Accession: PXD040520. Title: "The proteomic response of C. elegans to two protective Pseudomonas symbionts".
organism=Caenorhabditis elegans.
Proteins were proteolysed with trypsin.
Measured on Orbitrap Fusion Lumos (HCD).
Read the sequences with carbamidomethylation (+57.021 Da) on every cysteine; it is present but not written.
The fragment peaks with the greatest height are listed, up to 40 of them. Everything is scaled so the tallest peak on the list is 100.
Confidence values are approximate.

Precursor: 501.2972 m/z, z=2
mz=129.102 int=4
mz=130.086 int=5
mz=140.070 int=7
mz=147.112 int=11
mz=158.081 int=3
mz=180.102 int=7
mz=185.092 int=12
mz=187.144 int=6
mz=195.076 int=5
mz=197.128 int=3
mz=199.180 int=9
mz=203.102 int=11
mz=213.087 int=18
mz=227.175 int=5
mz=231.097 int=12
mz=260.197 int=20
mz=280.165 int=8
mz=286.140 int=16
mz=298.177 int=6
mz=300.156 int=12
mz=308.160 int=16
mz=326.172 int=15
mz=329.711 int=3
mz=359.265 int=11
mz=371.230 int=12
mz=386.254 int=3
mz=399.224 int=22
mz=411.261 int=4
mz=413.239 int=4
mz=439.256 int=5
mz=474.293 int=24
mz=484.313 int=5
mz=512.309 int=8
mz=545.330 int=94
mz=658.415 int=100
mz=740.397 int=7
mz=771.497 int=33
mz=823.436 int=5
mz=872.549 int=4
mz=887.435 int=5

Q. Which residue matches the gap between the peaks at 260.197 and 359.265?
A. The residue mass of valine (V) is 99.068, which matches the gap of 99.068.

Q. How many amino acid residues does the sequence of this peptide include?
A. Residue count: 9.

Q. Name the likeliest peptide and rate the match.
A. ETILADVIK (confidence 0.99)

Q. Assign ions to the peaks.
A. 129.102 y1-H2O, 130.086 y1-NH3, 147.112 y1, 199.180 int. IL-CO, 203.102 a2, 213.087 b2-H2O, 227.175 int. IL, 231.097 b2, 260.197 y2, 286.140 int. ADV, 300.156 int. LAD, 326.172 b3-H2O, 329.711 y6 2+, 359.265 y3, 386.254 y7 2+, 399.224 int. LADV, 413.239 int. ILAD, 439.256 b4-H2O, 474.293 y4, 545.330 y5, 658.415 y6, 771.497 y7, 872.549 y8